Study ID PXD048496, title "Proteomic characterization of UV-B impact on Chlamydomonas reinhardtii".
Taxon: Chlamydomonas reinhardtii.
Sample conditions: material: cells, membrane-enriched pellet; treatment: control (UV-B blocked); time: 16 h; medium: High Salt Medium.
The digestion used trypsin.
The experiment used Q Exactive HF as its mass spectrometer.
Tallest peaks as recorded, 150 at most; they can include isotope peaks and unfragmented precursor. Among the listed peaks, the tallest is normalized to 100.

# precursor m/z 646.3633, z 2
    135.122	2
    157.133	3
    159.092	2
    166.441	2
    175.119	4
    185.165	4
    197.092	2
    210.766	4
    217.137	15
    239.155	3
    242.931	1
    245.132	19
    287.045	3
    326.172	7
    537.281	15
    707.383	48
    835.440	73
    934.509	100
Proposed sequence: MLLVQAVSQFR (99%)
Mods: none
Molecular formula: C58H98N16O15S
Precursor error: +0.2 ppm
Measured neutral mass: 1290.712 Da
Order not shown by the fragments: M1-L2, A6-V7, S8-F10
Peaks accounted for:
175.119	y1
537.281	y4
707.383	y6
835.440	y7
934.509	y8
245.132	b2
217.137	a2